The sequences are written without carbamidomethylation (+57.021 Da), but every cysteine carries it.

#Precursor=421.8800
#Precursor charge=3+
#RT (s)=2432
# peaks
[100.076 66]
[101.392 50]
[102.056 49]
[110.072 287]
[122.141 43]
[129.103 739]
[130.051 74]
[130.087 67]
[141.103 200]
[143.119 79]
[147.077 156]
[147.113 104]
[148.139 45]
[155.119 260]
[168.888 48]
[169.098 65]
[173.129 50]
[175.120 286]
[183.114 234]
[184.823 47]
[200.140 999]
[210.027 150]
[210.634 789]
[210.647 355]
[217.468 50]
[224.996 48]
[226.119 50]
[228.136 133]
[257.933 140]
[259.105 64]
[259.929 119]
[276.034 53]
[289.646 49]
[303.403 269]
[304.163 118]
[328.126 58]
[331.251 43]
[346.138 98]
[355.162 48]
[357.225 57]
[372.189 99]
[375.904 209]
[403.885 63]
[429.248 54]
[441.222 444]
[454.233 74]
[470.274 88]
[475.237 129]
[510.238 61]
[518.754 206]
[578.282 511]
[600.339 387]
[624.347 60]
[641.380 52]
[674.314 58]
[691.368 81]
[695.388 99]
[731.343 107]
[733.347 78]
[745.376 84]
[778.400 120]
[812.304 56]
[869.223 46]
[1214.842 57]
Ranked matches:
#1 NISGNSLHHER (0.99)
PTMs: none
Elemental formula: C51H82N20O18
Calculated mass: 1262.6116 Da
Mass error: +5.2 ppm
Bonds covered: 9 of 10
Order taken from the database: N1-I2
Peak annotations: 102.056 is imm(E); 110.072 is imm(H); 175.120 is y1; 200.140 is a2; 228.136 is b2; 259.105 is int(SGN); 289.646 is y4++; 304.163 is y2; 346.138 is int(SGNS); 355.162 is b4-NH3; 372.189 is b4; 441.222 is y3; 475.237 is y8++; 510.238 is y9-NH3++; 518.754 is y9++; 578.282 is y4; 691.368 is y5; 778.400 is y6

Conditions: The analysed material came from Drosophila melanogaster. The sample was digested using trypsin. Fragmented using HCD.